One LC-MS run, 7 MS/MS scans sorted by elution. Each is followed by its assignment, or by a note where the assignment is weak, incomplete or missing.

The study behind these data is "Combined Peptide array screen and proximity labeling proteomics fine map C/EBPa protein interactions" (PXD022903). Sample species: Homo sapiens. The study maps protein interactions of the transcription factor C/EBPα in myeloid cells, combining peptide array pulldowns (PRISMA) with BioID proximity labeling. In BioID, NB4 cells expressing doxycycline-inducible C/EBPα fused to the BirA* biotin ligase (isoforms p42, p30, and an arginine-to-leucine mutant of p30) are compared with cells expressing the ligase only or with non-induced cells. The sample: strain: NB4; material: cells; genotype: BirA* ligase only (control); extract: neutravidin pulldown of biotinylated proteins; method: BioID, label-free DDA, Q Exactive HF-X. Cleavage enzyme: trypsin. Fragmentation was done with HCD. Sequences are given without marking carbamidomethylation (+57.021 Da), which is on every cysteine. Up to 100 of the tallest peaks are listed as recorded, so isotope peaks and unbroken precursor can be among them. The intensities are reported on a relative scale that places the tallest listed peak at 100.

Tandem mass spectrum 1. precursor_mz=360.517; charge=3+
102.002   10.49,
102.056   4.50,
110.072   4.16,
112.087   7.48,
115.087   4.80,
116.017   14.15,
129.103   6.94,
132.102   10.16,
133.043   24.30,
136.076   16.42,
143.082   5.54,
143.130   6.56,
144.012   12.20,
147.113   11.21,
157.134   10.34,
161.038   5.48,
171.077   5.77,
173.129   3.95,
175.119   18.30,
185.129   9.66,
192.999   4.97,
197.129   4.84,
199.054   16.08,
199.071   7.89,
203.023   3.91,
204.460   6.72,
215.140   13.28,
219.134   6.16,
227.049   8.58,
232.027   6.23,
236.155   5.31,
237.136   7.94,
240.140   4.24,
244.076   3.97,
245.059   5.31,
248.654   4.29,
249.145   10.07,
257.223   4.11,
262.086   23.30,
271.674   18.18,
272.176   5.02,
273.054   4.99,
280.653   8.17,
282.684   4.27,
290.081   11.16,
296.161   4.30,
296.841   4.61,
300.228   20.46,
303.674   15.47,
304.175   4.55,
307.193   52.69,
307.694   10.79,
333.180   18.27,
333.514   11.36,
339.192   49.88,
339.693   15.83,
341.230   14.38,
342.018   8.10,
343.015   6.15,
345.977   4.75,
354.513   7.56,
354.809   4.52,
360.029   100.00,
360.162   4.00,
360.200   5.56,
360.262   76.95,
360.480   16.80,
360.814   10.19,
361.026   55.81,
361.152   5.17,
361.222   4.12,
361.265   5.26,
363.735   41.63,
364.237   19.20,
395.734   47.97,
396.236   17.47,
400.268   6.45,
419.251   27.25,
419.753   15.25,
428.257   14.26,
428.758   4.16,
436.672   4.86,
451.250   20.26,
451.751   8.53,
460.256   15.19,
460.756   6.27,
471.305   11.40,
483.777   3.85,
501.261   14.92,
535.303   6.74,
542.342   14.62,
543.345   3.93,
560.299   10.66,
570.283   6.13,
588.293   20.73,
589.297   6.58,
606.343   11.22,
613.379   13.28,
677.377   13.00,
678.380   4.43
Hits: {"CELAAAM[Oxidation]K[Methyl]R": "90%"}
Peak assignments: y1 +R = 175.12 | y4 +AM[Oxidation]K[Methyl] = 535.30 | y5 +A = 606.34 | y5++ = 303.67 | y6 +A = 677.38 | y6++ = 339.19 | y7++ +L = 395.73 | y8++ +E = 460.26 | b2 +CE = 290.08 | y3-CH4SO = 400.27 | y4-CH4SO = 471.31 | y5-CH4SO = 542.34 | y5-CH4SO++ = 271.67 | y6-CH4SO = 613.38 | y6-CH4SO++ = 307.19 | y7-CH4SO++ = 363.74 | y8-CH4SO++ = 428.26 | y8-H2O++ = 451.25 | a1 = 133.04 | a2 = 262.09 | prec-H2O+++ = 354.51 | int AAAM[Oxidation] = 361.15 | E immonium = 102.06 | R-NH3 immonium = 112.09 | y5-CH4SO++ 13C = 272.18 | y5++ 13C = 304.18 | y6-CH4SO++ 13C = 307.69 | y6++ 13C = 339.69 | y7-CH4SO++ 13C = 364.24 | y7++ 13C = 396.24 | y8-CH4SO++ 13C = 428.76 | y8-H2O++ 13C = 451.75 | y8++ 13C = 460.76 | y5-CH4SO 13C = 543.35 | y6 13C = 678.38

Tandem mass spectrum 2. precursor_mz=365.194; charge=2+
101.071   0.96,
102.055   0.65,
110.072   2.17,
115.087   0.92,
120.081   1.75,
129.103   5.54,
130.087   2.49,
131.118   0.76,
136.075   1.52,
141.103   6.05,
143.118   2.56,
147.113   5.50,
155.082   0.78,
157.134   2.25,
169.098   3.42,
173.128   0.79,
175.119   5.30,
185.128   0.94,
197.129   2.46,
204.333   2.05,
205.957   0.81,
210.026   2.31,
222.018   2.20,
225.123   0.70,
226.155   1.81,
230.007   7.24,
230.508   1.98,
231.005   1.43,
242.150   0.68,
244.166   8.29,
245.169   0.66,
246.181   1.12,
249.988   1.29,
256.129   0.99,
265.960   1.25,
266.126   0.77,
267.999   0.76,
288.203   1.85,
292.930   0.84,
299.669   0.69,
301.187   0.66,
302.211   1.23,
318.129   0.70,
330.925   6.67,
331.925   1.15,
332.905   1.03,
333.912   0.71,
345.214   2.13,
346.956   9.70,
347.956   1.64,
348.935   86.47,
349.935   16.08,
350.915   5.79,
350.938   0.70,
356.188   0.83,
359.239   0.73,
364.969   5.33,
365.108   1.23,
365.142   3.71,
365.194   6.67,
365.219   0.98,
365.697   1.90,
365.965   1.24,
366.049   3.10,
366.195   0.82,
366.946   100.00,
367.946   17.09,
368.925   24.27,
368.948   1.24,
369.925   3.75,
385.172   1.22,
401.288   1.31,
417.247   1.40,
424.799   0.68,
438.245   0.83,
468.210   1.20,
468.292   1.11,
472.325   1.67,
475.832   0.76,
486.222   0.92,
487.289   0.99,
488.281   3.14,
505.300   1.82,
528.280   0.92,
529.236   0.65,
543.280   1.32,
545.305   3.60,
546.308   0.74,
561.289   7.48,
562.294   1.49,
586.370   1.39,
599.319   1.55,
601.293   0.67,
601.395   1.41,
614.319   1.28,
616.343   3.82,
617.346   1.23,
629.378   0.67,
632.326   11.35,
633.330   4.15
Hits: {"PASETPK": "85%", "none of these": "15%"}
Peptide ends: one end was not made by the enzyme
Peak assignments: y1 +K = 147.11 | y2 +P = 244.17 | y3 +T = 345.21 | y5 +SE = 561.29 | y6 +A = 632.33 | b2 +PA = 169.10 | b3 +S = 256.13 | b4 +E = 385.17 | b5 +T = 486.22 | y1-H2O = 129.10 | y1-NH3 = 130.09 | y2-H2O = 226.16 | y5-H2O = 543.28 | y6-H2O = 614.32 | b5-H2O = 468.21 | a2 = 141.10 | prec-H2O++ = 356.19 | prec++ = 365.19 | E immonium = 102.06 | y2 13C = 245.17 | prec++ 13C = 365.70 | y5 13C = 562.29 | y6 13C = 633.33

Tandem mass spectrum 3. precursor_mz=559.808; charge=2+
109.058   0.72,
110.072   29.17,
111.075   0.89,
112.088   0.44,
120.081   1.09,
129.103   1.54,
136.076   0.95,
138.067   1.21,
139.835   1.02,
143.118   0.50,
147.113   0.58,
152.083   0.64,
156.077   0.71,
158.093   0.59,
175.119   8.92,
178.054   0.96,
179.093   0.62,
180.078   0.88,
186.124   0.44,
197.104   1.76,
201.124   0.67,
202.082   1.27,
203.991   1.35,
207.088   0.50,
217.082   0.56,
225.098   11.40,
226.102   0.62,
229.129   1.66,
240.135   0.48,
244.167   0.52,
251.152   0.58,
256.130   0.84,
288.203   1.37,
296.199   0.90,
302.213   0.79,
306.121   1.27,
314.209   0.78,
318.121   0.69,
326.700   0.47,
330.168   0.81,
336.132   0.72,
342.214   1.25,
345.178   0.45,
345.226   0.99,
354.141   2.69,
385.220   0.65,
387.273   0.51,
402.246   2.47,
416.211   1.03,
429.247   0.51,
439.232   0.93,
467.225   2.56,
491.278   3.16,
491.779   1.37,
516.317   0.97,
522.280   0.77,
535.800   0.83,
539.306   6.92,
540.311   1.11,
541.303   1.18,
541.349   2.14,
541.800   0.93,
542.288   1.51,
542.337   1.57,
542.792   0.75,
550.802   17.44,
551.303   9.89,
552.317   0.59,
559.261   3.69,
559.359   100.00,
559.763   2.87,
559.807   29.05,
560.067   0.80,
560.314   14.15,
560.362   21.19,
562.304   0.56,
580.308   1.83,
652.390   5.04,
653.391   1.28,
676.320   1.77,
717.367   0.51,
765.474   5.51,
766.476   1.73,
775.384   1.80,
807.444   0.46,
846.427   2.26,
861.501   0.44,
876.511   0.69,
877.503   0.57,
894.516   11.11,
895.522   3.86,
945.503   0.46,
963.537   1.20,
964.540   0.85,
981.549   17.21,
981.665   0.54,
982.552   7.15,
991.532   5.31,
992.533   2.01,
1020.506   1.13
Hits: {"HSELIHNLR": "99%"}
Peptide ends: one end was not made by the enzyme
Peak assignments: y1 +R = 175.12 | y2 +L = 288.20 | y3 +N = 402.25 | y4 +H = 539.31 | y5 +I = 652.39 | y5++ = 326.70 | y6 +L = 765.47 | y7 +E = 894.52 | y8 +S = 981.55 | y8++ = 491.28 | b2 +HS = 225.10 | b3 +E = 354.14 | b4 +L = 467.23 | b5 +I = 580.31 | b6 +H = 717.37 | b7++ +N = 416.21 | y1-NH3 = 158.09 | y3-NH3 = 385.22 | y4-NH3 = 522.28 | y7-H2O = 876.51 | y8-H2O = 963.54 | b2-H2O = 207.09 | b3-H2O = 336.13 | b5-H2O = 562.30 | a2 = 197.10 | a4 = 439.23 | a5 = 552.32 | prec-H2O++ = 550.80 | prec++ = 559.81 | int SE = 217.08 | int IH = 251.15 | int SEL = 330.17 | H immonium = 110.07 | R-NH3 immonium = 112.09 | H immonium 13C = 111.08 | b2 13C = 226.10 | y8++ 13C = 491.78 | y4 13C = 540.31 | prec-H2O++ 13C = 551.30 | prec++ 13C = 560.31 | y5 13C = 653.39 | y6 13C = 766.48 | y7 13C = 895.52 | y8-H2O 13C = 964.54 | y8 13C = 982.55

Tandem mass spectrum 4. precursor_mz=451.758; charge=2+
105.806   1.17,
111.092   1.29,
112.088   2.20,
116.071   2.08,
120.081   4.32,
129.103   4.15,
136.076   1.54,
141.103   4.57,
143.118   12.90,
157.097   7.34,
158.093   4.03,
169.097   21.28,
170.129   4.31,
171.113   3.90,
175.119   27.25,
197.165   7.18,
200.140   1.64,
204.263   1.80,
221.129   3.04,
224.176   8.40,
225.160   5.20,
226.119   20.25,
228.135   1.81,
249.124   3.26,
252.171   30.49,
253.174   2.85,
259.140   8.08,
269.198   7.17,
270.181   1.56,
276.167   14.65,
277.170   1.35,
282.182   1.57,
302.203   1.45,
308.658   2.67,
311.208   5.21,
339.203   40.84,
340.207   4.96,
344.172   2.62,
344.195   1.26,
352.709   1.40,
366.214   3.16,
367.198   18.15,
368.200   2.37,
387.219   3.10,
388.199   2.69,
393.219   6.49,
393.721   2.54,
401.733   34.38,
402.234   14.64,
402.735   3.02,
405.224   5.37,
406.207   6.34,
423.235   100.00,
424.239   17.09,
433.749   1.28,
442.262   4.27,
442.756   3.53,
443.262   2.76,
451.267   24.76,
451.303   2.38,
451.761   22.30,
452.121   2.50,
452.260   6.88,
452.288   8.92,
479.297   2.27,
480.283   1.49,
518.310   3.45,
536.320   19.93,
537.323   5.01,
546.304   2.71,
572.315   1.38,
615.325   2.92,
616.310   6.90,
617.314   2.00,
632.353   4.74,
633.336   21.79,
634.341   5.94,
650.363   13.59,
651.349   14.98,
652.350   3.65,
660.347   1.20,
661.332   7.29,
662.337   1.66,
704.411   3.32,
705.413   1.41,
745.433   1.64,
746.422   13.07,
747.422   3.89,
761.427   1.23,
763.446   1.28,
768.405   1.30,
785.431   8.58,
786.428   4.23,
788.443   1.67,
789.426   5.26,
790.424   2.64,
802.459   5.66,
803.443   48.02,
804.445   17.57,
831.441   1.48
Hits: {"VGIN[Ammonia-loss]IFTR": "75%", "none of these": "25%"}
Peak assignments: y1 +R = 175.12 | y2 +T = 276.17 | y3 +F = 423.24 | y4 +I = 536.32 | y5 +N[Ammonia-loss] = 633.34 | y6 +I = 746.42 | y7 +G = 803.44 | b2 +VG = 157.10 | b3 +I = 270.18 | b4 +N[Ammonia-loss] = 367.20 | b5 +I = 480.28 | y1-NH3 = 158.09 | y2-NH3 = 259.14 | y3-H2O = 405.22 | y3-NH3 = 406.21 | y4-H2O = 518.31 | y5-H2O = 615.33 | y5-NH3 = 616.31 | y5-NH3++ = 308.66 | y7-H2O = 785.43 | y7-H2O++ = 393.22 | b3-H2O = 252.17 | a2 = 129.10 | a4 = 339.20 | a5 = 452.29 | prec-H2O++ = 442.76 | prec++ = 451.76 | int GI-CO = 143.12 | int GI = 171.11 | int FT-CO = 221.13 | int FT = 249.12 | R-NH3 immonium = 112.09 | F immonium = 120.08 | b3-H2O 13C = 253.17 | y2 13C = 277.17 | a4 13C = 340.21 | b4 13C = 368.20 | y7-H2O++ 13C = 393.72 | y3 13C = 424.24 | prec-H2O++ 13C = 443.26 | prec++ 13C = 452.26 | y4 13C = 537.32 | y5-NH3 13C = 617.31 | y5 13C = 634.34 | y6 13C = 747.42 | y7-H2O 13C = 786.43 | y7 13C = 804.45

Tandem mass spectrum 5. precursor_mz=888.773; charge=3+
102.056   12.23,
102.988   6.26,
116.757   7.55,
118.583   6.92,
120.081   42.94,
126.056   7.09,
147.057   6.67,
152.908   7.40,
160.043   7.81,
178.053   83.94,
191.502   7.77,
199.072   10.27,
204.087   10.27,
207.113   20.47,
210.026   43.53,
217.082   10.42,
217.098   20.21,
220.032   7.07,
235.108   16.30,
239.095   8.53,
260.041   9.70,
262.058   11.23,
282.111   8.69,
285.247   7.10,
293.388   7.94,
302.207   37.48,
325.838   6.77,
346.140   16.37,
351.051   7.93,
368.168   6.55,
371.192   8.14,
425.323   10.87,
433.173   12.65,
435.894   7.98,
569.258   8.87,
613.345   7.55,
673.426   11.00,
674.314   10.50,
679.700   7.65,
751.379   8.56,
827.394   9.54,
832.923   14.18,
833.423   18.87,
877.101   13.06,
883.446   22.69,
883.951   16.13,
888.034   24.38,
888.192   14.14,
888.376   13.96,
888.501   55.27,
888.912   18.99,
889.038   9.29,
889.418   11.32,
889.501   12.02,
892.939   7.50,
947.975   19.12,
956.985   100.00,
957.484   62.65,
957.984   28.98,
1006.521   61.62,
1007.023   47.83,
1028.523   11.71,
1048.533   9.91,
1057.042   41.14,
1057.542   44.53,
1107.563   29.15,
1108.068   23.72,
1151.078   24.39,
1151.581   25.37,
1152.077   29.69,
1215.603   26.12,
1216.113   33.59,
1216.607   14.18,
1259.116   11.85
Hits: {"FSESTTVFTGQCFIDRN[Deamidated]GKEVLK": "85%", "none of these": "15%"}
Peak assignments: y6 = 673.43 | y14++ = 832.92 | y15++ +T = 883.45 | y16++ +F = 956.99 | y17++ +V = 1006.52 | y18++ +T = 1057.04 | y19++ +T = 1107.56 | y20++ +S = 1151.08 | y21++ +E = 1215.60 | y22++ +S = 1259.12 | b2 +FS = 235.11 | y16-H2O++ = 947.98 | y18-NH3++ = 1048.53 | b2-H2O = 217.10 | b3-H2O = 346.14 | b4-H2O = 433.17 | a2 = 207.11 | int SE-H2O = 199.07 | int SE = 217.08 | E immonium = 102.06 | F immonium = 120.08 | y14++ 13C = 833.42 | y15++ 13C = 883.95 | y16++ 13C = 957.48 | y16++ 13C2 = 957.98 | y17++ 13C = 1007.02 | y18++ 13C = 1057.54 | y19++ 13C = 1108.07 | y20++ 13C = 1151.58 | y20++ 13C2 = 1152.08 | y21++ 13C = 1216.11 | y21++ 13C2 = 1216.61

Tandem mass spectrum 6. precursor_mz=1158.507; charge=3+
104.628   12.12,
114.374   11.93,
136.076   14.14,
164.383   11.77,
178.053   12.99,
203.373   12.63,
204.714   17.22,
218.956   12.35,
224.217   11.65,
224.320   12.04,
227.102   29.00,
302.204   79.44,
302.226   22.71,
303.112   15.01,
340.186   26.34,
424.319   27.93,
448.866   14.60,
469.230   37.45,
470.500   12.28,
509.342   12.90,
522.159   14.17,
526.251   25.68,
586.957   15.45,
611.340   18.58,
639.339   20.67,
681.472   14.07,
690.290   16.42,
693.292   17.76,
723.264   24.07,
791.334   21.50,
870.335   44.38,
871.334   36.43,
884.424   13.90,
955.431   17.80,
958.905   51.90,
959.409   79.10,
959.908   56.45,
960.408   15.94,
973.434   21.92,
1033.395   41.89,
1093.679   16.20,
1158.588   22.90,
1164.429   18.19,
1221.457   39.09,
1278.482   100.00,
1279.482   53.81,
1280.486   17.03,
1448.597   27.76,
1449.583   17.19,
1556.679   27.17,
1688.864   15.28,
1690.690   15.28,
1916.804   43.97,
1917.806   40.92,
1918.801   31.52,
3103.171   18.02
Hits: {"SM[Oxidation]QQGAATTVYCAAVPELEGLGGMYFNNCCR at M+2": "90%"}
Peak assignments: y5 = 723.26 | y6 +F = 870.34 | y7 +Y = 1033.40 | y8 +M = 1164.43 | y9 +G = 1221.46 | y10 +G = 1278.48 | y12 +GL = 1448.60 | y14 +LE = 1690.69 | y16 +PE = 1916.80 | y16++ = 958.91 | b7 = 690.29 | b8 +T = 791.33 | b10-H2O = 973.43 | int PE = 227.10 | int CAA = 303.11 | int PEL = 340.19 | int PELE = 469.23 | int PELEG = 526.25 | Y immonium = 136.08 | y6 13C = 871.33 | y16++ 13C = 959.41 | y16++ 13C2 = 959.91 | y16++ 13C3 = 960.41 | y10 13C = 1279.48 | y10 13C2 = 1280.49 | y16 13C = 1917.81 | y16 13C2 = 1918.80

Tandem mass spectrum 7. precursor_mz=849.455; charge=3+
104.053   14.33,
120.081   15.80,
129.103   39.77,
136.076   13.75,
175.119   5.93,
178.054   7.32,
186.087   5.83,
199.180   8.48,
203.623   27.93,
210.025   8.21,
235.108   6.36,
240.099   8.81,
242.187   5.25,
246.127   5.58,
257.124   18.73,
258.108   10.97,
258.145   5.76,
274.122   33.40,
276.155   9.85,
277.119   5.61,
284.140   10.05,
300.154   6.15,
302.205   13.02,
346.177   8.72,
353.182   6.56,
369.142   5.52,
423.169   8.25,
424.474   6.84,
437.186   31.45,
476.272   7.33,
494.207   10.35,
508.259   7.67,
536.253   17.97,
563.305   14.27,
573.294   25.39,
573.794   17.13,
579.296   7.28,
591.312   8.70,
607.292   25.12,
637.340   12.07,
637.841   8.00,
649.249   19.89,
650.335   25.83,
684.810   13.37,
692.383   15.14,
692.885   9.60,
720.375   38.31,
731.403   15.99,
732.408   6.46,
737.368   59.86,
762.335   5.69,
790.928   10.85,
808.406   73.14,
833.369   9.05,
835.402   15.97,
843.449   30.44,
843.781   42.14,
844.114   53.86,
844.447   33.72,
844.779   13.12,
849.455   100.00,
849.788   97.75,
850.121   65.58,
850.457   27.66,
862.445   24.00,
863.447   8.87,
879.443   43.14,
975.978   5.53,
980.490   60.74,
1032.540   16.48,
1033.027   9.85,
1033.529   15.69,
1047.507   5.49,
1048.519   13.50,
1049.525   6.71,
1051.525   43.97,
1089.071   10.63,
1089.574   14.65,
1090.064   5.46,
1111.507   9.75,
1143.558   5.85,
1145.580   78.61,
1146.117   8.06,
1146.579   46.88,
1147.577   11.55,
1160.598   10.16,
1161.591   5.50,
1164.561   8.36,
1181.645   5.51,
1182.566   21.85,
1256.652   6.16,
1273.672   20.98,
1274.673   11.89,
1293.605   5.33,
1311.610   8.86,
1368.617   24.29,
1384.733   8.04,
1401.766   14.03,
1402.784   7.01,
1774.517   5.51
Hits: {"QGALLLEQDGIIKPWMGGEISLR, carrying a sodium ion in place of a proton (+21.982 Da) at an undetermined site": "90%"}
Peak assignments: y1 +R = 175.12 | y7 = 731.40 | y8 +M = 862.45 | y9 +W = 1048.52 | y10 +P = 1145.58 | y10++ = 573.29 | y11++ +K = 637.34 | y17++ = 975.98 | y18++ +L = 1032.54 | y19++ +L = 1089.07 | b2 +QG = 186.09 | b3 +A = 257.12 | b10 = 1047.51 | b11 +I = 1160.60 | b12 +I = 1273.67 | b13 +K = 1401.77 | b3-NH3 = 240.10 | b4-NH3 = 353.18 | b11-NH3 = 1143.56 | b12-NH3 = 1256.65 | b13-NH3 = 1384.73 | b13-H2O++ = 692.38 | prec-H2O+++ = 843.45 | prec+++ = 849.46 | int GEI = 300.15 | M immonium = 104.05 | y10++ 13C = 573.79 | y11++ 13C = 637.84 | b13-H2O++ 13C = 692.89 | y7 13C = 732.41 | prec-H2O+++ 13C = 843.78 | prec-H2O+++ 13C2 = 844.11 | prec-H2O+++ 13C3 = 844.45 | prec+++ 13C = 849.79 | prec+++ 13C2 = 850.12 | prec+++ 13C3 = 850.46 | y8 13C = 863.45 | y9 13C = 1049.53 | y19++ 13C = 1089.57 | y10 13C = 1146.58 | y10 13C2 = 1147.58 | b11 13C = 1161.59 | b12 13C = 1274.67